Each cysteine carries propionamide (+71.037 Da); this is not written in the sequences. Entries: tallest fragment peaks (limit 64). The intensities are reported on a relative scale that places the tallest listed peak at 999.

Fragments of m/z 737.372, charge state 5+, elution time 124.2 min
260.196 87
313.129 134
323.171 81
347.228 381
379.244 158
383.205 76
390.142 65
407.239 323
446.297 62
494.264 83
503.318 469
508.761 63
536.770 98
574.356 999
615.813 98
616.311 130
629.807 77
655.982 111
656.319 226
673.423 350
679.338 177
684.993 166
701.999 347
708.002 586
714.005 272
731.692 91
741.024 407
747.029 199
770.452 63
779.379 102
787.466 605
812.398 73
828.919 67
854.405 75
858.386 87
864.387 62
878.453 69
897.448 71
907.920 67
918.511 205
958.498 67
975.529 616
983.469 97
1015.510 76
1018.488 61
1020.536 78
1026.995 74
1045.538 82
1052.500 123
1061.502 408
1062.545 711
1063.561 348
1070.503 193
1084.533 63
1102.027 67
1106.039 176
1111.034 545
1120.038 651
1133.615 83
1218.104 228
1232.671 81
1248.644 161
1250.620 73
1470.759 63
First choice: LGVHPLSCHGWVLGEHGDSSVPVWSGMNVAGVSLK, almost certain
Chemical formula: C164H252N46O47S2; Calculated monoisotopic mass: 3681.8184 Da; Matched intensity: 69%; Backbone bonds with an ion: 24 of 34
Annotated peaks: 574.356 is y6; 1120.038 is b21^2; 975.529 is y10; 787.466 is y8; 1111.034 is b21-H2O^2; 503.318 is y5; 1061.502 is b20-H2O^2; 347.228 is y3; 673.423 is y7; 407.239 is b4; 714.005 is b20^3; 1218.104 is b23^2; 656.319 is b18^3 M+1; 918.511 is y9; 747.029 is b21^3; 1070.503 is b20^2; 679.338 is b12^2; 684.993 is b19^3; 1248.644 is y12; 379.244 is a4; 616.311 is y12-NH3^2; 655.982 is b18^3; 779.379 is b22^3; 536.770 is b10^2; 615.813 is y12-H2O^2; 983.469 is b18^2; 260.196 is y2; 1045.538 is y11-NH3; 629.807 is b11^2; 1015.510 is b9; 383.205 is int(PVW); 1026.995 is b19^2; 812.398 is b23^3; 897.448 is b16^2; 878.453 is b8; 958.498 is y10-NH3; 828.919 is b15^2; 390.142 is int(SGMN); 1470.759 is b13; 446.297 is y4

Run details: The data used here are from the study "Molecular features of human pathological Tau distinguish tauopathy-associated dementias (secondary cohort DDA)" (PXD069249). The analysed material came from Homo sapiens. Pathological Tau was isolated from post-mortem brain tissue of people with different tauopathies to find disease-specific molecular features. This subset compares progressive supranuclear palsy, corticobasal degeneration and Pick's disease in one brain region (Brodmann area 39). Digestion enzyme: trypsin. Spectra from Q Exactive HF, fragmentation method HCD.